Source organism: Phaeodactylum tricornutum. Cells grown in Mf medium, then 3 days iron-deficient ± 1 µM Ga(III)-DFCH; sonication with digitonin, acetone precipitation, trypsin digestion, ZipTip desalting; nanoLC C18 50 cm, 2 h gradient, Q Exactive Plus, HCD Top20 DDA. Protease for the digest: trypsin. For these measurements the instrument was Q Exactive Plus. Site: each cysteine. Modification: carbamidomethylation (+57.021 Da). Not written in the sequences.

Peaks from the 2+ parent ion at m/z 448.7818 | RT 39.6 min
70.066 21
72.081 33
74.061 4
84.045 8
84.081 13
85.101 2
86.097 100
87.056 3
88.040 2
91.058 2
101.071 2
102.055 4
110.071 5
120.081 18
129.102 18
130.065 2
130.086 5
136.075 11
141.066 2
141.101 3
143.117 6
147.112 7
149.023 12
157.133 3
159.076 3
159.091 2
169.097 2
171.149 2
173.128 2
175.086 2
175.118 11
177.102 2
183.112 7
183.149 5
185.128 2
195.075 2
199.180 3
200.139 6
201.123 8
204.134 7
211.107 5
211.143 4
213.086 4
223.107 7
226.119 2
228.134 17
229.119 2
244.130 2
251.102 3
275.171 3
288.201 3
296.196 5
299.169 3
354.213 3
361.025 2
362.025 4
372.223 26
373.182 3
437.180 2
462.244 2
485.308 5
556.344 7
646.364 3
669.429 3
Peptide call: LNIALPAGK
Estimated probability: 99%
PTMs: none
Calculated mass: 895.5491 Da
Error: -0.1 ppm
Backbone bonds with an ion: 7 of 8
Protein match: Uncharacterized protein (PTTT1_LOCUS55612, A0A8J9THA9)
Protein's organism: Phaeodactylum tricornutum
Measured neutral mass: 895.549 Da
Fragment assignments: 70.066 imm(P), 84.081 imm(K-NH3), 86.097 imm(L/I), 87.056 imm(N), 129.102 y1-H2O, 130.086 y1-NH3, 141.101 int. PA-CO, 147.112 y1, 157.133 int. IA-CO, 169.097 int. PA, 183.149 int. LP-CO, 185.128 int. IA, 200.139 a2, 204.134 y2, 211.107 b2-NH3, 211.143 int. LP, 226.119 int. PAG, 228.134 b2, 275.171 y3, 299.169 int. NIA, 354.213 y4-H2O, 372.223 y4, 485.308 y5, 556.344 y6, 669.429 y7